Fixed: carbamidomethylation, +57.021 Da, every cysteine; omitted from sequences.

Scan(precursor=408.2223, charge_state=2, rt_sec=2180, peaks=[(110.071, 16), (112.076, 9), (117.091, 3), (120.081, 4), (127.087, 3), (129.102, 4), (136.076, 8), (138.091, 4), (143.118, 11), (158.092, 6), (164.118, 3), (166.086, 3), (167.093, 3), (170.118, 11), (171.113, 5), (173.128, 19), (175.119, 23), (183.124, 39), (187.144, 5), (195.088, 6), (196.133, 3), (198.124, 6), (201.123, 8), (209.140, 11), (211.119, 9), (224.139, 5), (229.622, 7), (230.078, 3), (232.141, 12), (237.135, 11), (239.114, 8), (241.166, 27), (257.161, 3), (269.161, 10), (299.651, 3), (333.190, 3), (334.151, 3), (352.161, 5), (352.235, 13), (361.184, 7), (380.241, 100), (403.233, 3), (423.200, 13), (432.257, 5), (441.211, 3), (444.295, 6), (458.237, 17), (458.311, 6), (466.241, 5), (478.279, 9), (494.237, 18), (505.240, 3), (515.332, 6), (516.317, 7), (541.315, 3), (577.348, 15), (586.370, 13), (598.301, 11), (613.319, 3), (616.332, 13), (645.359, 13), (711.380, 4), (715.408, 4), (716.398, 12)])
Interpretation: NDAAGVLR
Confidence in the match: 90%
Modified residues: none; Calculated mass: 814.4297 Da; Precursor error: +0.4 ppm; Explained intensity: 9%; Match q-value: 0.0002; Protein match: Bifunctional glutamine synthetase adenylyltransferase/adenylyl-removing enzyme (glnE, P9WN27); Location: 458-465; Species: Mycobacterium tuberculosis; Measured neutral mass: 814.430 Da; Order not fixed by the main ion series: N1-D2, G5-L7
Ion assignments: 175.119: y1, 444.295: y4, 515.332: y5, 586.370: y6, 230.078: b2, 158.092: y1-NH3
Probably co-isolated: HVDAAIGTPEGR (3+, m/z 408.21): 232.141: y2, 237.135: b2, 352.161: b3, 361.184: y3, 423.200: b4, 458.237: y4, 494.237: b5

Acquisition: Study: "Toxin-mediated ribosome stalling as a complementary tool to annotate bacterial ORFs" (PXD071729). This sample is of Mycobacterium tuberculosis H37Rv origin. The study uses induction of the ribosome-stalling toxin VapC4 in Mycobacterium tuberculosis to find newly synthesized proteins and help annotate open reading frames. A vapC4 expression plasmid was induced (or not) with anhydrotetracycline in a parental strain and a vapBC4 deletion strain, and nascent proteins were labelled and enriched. Peptides were generated by digestion with trypsin. What were the spectra measured on? Orbitrap Eclipse.